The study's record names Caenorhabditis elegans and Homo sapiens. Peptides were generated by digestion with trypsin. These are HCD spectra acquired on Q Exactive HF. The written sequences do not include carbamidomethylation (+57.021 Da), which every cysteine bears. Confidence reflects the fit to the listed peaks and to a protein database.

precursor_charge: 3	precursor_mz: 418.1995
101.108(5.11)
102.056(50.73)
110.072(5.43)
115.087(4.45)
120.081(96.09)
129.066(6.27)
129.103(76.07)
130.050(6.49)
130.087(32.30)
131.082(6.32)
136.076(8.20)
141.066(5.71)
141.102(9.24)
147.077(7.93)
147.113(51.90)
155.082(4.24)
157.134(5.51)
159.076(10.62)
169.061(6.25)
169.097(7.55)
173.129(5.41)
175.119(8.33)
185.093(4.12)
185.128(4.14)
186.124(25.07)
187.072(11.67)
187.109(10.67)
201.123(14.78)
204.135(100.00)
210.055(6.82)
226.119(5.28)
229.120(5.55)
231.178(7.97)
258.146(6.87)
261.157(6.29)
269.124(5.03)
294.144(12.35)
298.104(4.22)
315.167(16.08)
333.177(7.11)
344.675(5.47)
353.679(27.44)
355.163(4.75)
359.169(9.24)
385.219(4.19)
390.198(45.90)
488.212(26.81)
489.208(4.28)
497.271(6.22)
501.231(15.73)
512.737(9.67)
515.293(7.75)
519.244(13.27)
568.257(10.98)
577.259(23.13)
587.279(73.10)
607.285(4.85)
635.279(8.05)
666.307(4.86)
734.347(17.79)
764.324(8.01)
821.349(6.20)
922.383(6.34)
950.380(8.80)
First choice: VERSDFEGEGK (0.99)
Modified residues: none; Chemical formula: C52H81N15O21; Precursor error: +2.8 ppm; Bonds covered: 9 of 10; Protein's organism: Caenorhabditis elegans; Neutral mass: 1251.577 Da
Labelled peaks:
| m/z | ion |
|---|---|
| 147.113 | y1 +K |
| 204.135 | y2 +G |
| 333.177 | y3 +E |
| 390.198 | y4 +G |
| 519.244 | y5 +E |
| 666.307 | y6 +F |
| 512.737 | y9++ +RSD |
| 577.259 | y10++ +E |
| 229.120 | b2 +VE |
| 385.219 | b3 +R |
| 587.279 | b5 +SD |
| 294.144 | b5++ |
| 734.347 | b6 +F |
| 129.103 | y1-H2O |
| 130.087 | y1-NH3 |
| 186.124 | y2-H2O |
| 187.109 | y2-NH3 |
| 315.167 | y3-H2O |
| 501.231 | y5-H2O |
| 568.257 | y10-H2O++ |
| 201.123 | a2 |
| 159.076 | int(EG-CO) |
| 169.061 | int(EG-H2O) |
| 187.072 | int(EG) |
| 359.169 | int(RSD) |
| 488.212 | int(ERSD) |
| 101.108 | imm(K) |
| 102.056 | imm(E) |
| 120.081 | imm(F) |